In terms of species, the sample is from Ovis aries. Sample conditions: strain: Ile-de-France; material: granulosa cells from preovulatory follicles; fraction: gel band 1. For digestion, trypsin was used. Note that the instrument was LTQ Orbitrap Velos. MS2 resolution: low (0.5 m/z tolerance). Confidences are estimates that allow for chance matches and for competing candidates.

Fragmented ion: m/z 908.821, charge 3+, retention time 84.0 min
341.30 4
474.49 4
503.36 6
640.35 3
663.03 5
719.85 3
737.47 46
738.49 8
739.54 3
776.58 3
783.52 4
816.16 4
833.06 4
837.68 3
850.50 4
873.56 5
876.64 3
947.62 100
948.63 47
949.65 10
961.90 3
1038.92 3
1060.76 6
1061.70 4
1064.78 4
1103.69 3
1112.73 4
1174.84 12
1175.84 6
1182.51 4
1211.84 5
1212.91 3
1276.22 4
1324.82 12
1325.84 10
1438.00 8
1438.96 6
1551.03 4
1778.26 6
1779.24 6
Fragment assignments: y4 at 503.36, y5 at 640.35, y6 at 737.47, y7 at 850.50, y8 at 947.62, y8^2+ at 474.49, y9 at 1060.76, y10 at 1174.84, y18^2+ at 1038.92, y21^2+ at 1182.51, y22^3+ at 837.68, b10 at 1064.78, b11 at 1211.84, b12 at 1324.82, b12^2+ at 663.03, b13 at 1438.00, b13^2+ at 719.85, b14 at 1551.03, b15^2+ at 833.06, b16 at 1778.26, y6 13C at 738.49, y8 13C at 948.63, y9 13C at 1061.70, y10 13C at 1175.84, b11 13C at 1212.91, b12 13C at 1325.84, b13 13C at 1438.96, b16 13C at 1779.24
Candidate: VDFSLSSGRDFILLNLPIPHEQAR, 99%
PTMs: none | Explained intensity: 87% | Precursor neutral mass: 2723.441 Da | Stretches of unproven order: V1-D2, S4-S6, S7-D10, E21-R24